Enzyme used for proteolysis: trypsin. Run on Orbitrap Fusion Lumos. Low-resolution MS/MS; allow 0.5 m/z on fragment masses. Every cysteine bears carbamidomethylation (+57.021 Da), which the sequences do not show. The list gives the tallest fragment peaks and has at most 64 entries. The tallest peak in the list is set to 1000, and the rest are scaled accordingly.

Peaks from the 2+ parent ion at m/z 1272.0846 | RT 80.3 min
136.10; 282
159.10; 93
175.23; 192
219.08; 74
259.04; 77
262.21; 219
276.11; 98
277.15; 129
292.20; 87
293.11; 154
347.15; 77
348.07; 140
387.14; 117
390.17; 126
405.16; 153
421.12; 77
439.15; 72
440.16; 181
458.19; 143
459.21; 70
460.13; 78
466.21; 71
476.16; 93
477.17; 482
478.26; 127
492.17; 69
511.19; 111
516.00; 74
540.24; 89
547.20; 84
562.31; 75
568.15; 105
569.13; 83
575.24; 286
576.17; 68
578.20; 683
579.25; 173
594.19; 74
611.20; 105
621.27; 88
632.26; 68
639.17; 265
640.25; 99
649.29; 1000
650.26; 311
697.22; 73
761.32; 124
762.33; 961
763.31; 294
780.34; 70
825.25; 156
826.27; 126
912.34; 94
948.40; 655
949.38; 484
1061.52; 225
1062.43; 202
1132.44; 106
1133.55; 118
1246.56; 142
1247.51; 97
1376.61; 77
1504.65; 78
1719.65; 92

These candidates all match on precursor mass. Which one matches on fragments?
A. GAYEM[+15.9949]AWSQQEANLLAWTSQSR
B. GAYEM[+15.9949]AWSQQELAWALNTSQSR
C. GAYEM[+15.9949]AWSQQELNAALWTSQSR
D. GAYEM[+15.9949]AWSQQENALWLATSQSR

Candidate D.

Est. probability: 0.99
What each peak is: {"136.10": "imm. Y", "159.10": "imm. W", "175.23": "y1", "262.21": "y2", "292.20": "b3", "390.17": "y3", "421.12": "b4", "460.13": "y4-NH3", "477.17": "y4", "478.26": "y4 isotope", "540.24": "a5", "568.15": "b5", "578.20": "y5", "579.25": "y5 isotope", "611.20": "a6", "621.27": "b6-H2O", "632.26": "y6-NH3", "639.17": "b6", "640.25": "b6 isotope", "649.29": "y6", "650.26": "y6 isotope", "762.33": "y7", "763.31": "y7 isotope", "825.25": "b7", "912.34": "b8", "948.40": "y8", "949.38": "y8 isotope", "1061.52": "y9", "1132.44": "y10", "1246.56": "y11", "1247.51": "y11 isotope"}